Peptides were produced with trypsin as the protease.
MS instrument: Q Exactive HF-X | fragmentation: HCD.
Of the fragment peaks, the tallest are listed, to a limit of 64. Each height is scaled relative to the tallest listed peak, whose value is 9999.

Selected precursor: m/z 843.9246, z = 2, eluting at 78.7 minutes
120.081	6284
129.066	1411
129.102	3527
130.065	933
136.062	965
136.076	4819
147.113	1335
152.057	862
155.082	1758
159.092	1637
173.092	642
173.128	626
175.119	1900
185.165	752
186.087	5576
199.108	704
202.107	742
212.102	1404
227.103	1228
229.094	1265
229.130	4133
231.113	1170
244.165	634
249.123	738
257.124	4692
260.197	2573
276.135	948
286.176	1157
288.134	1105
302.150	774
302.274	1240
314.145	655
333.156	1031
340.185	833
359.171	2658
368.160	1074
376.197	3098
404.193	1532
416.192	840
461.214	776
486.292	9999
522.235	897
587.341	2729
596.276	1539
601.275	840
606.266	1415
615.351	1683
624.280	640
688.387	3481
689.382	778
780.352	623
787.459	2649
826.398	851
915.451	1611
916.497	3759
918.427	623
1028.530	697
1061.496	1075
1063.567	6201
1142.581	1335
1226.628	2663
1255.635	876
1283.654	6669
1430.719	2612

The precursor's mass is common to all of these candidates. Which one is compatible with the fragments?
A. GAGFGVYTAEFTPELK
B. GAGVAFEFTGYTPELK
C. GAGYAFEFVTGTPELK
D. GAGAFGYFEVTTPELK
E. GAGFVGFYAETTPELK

Best fit: D
How many b and y ions match? 7 for A, 6 for B, 6 for C, 17 for D and 9 for E.

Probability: 99%
Annotation: 120.08 [imm F], 129.07 [b(2)], 129.10 [y(1)-H2O], 136.08 [imm Y], 147.11 [y(1)], 186.09 [b(3)], 199.11 [internal TP], 227.10 [internal PE], 229.13 [a(4)], 257.12 [b(4)], 260.20 [y(2)], 276.14 [internal GAF], 333.16 [internal GAFG], 340.19 [internal PEL], 368.16 [internal FGY], 376.20 [a(5)], 404.19 [b(5)], 461.21 [b(6)], 486.29 [y(4)], 587.34 [y(5)], 606.27 [b(7)-H2O], 624.28 [b(7)], 688.39 [y(6)], 787.46 [y(7)], 916.50 [y(8)], 1063.57 [y(9)], 1226.63 [y(10)], 1283.65 [y(11)], 1430.72 [y(12)]
Likely also present: TALFLNLANDPTIER (2+), giving 173.09 [b(2)], 175.12 [y(1)], 286.18 [b(3)], 915.45 [y(8)], 1028.53 [y(9)], 1142.58 [y(10)]